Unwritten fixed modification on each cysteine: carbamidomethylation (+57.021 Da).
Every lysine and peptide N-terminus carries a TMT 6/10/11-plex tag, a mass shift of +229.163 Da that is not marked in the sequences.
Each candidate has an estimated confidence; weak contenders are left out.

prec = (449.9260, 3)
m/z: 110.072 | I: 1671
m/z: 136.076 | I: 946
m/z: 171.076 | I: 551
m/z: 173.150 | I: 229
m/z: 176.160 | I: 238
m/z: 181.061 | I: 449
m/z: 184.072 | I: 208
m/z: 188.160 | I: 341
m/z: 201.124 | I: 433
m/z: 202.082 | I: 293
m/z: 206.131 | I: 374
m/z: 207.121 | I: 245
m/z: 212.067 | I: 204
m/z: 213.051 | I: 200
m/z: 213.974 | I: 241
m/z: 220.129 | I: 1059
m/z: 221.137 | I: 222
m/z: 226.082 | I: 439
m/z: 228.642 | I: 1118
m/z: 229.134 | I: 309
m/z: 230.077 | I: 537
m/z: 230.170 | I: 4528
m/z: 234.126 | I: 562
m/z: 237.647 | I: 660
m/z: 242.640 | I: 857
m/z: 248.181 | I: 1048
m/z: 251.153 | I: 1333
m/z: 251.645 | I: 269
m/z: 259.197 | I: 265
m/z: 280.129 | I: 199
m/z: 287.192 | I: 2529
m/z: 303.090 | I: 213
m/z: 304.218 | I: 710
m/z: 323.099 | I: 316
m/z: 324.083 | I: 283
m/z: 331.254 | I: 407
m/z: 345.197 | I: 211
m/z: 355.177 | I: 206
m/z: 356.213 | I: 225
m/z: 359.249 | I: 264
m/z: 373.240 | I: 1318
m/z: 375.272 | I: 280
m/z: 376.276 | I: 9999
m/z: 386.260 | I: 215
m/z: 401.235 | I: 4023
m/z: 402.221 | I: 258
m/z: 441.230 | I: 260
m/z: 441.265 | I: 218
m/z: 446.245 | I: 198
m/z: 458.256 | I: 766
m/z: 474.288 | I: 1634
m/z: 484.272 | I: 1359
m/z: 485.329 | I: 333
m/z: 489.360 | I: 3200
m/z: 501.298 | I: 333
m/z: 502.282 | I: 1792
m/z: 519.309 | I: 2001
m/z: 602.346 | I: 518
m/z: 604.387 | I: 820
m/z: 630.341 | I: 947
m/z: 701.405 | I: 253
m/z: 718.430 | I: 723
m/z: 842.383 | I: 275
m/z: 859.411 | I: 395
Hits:
1. GNTQNDIK | 99%
Modified residues: only the fixed ones
Elemental formula: C51[13C]8H100N14[15N]2O19
Calculated monoisotopic mass: 1346.7560 Da
Error: +0.1 ppm
Intensity explained: 62%
Source protein: protein-serine/threonine phosphatase (O43966)
Species: Plasmodium falciparum
Precursor neutral mass: 1346.756 Da
Annotation: internal ND-CO = 202.08, internal ND = 230.08, intact tag = 230.17, a1 = 259.20, b1 = 287.19, y1-NH3 = 359.25, a2 = 373.24, y1 = 376.28, b2 = 401.24, a3 = 474.29, b3-H2O = 484.27, y2 = 489.36, b3 = 502.28, a4 = 602.35, y3 = 604.39, b4 = 630.34, y4-NH3 = 701.41, y4 = 718.43, b6-NH3 = 842.38, b6 = 859.41

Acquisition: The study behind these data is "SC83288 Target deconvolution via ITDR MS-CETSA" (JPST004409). Source organism: Plasmodium falciparum. Conditions of this sample: run type: fraction series; material: live cells; treatment: SC83288 dose series and vehicle (DMSO); thermal challenge temperature: 37 °C; TMT channels: 10-point SC83288 concentration range and DMSO; fraction: 8. Proteins were subjected to digestion with trypsin. Acquisition: HCD on Q Exactive.